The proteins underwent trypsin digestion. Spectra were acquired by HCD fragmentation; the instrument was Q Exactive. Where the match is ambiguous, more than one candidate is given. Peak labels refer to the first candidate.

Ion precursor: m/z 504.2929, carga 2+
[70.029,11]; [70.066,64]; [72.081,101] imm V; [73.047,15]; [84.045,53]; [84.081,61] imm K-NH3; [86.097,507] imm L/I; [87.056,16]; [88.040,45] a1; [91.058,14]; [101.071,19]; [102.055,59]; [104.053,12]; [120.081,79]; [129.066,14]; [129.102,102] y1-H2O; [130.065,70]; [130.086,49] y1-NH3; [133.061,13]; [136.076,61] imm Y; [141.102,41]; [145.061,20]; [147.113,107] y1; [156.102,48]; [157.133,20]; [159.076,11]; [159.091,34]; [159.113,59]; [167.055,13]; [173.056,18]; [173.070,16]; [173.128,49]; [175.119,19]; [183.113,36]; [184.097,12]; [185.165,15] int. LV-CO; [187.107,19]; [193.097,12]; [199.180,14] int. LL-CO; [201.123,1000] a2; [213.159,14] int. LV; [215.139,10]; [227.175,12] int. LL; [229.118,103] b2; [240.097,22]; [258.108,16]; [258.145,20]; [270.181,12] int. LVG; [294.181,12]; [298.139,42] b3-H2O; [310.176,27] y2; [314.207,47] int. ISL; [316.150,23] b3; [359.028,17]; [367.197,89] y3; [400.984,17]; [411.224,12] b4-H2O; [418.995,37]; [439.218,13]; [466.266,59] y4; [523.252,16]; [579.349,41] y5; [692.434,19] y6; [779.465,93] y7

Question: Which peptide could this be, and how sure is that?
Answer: DISLLVGYK (prob. 99%)

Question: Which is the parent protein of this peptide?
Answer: Outer membrane protein (VSAL_I1475, B6EL61), residues 198 to 206.

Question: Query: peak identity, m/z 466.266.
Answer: Identity of m/z 466.266: y4 - the last 4 residues (VGYK), charge 1+.

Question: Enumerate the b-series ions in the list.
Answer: b2 and b3.

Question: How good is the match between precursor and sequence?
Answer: +1.3 ppm, based on a calculated m/z of 504.2922.